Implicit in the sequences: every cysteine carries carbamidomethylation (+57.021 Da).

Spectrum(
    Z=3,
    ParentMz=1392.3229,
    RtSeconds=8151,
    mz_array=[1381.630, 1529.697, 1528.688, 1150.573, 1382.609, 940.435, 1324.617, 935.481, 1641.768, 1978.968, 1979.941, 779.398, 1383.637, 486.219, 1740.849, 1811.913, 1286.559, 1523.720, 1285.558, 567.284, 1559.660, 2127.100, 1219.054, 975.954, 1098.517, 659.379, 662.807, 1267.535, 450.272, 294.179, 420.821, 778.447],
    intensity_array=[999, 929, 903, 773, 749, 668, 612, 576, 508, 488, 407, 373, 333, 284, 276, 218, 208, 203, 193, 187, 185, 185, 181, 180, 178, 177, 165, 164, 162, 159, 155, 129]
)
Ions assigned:
1381.630  y13+
1529.697  y14+ iso1
1528.688  y14+
1150.573  b12+
940.435  y8+
1324.617  y12+
935.481  b9+
1641.768  y15+
779.398  b7+
486.219  b4+
1740.849  y16+
1811.913  y17+
567.284  y5+
1098.517  y10+
662.807  y12++
450.272  int PPVGV
294.179  y2+
Peptide candidates:
  LQEDPPVGVSGAPSENNIMQWNAVIFGPEGTPFEDGTFK (90%)
Mass error: -3.9 ppm
Explained intensity: 67%
Protein match: E2 ubiquitin-conjugating enzyme (Ube2b, A0A9J7GEF4)
Residues: 16-54
Neutral mass: 4173.947 Da
Stretches of unproven order: L1-D4, P5-V7, G8-V9, S10-A12, P13-N22, P28-E29, G30-T31, P32-E34, D35-T37, F38-K39

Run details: The sample under study is from Cricetulus griseus. Experimental condition: strain: CHO-K1 (monoclonal antibody producing); material: cells; medium: SFM-II; treatment: temperature shift to 31 °C. Digestion was done with trypsin. Instrument = Orbitrap Eclipse; fragmentation = HCD.